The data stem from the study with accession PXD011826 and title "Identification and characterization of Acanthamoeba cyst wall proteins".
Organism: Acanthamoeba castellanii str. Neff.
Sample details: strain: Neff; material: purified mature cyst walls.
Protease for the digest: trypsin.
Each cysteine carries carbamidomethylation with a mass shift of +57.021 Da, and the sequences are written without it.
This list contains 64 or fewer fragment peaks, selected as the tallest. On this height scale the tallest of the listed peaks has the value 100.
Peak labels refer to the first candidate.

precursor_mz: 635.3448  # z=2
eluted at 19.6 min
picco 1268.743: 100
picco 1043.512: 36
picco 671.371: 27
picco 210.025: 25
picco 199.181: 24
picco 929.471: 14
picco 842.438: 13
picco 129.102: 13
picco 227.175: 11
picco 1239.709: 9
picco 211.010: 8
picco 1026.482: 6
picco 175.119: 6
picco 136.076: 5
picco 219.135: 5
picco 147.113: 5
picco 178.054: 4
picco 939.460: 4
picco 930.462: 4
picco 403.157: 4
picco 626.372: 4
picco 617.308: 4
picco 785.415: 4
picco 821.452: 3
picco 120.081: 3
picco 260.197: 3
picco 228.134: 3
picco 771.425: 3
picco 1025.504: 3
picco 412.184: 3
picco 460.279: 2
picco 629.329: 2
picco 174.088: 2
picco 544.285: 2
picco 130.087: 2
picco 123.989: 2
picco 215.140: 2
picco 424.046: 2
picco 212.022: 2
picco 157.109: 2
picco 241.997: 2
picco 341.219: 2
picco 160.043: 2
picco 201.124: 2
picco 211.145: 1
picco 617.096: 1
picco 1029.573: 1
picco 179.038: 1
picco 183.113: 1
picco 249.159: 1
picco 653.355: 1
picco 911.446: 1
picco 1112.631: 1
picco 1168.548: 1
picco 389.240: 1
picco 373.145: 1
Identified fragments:
y1+: 147.113
y2+: 260.197
y3+: 389.240
y4+: 460.279
y6+: 671.371
y7+: 785.415
y8+: 842.438
y9+: 929.471
y10+: 1043.512
b2+: 227.175
b3+: 341.219
y1-H2O+: 129.102
y1-NH3+: 130.087
y10-H2O+: 1025.504
y10-NH3+: 1026.482
a2+: 199.181
internal NSGN: 373.145
internal PNAE: 412.184
First choice: LLNSGNPNAELK - 99%
Modifications: none; Chemical formula: C54H92N16O19; Calculated mass: 1268.6725 Da; Precursor error: +2.0 ppm; Bond coverage: 9 of 11; Residues whose order the peaks leave open: P7-N8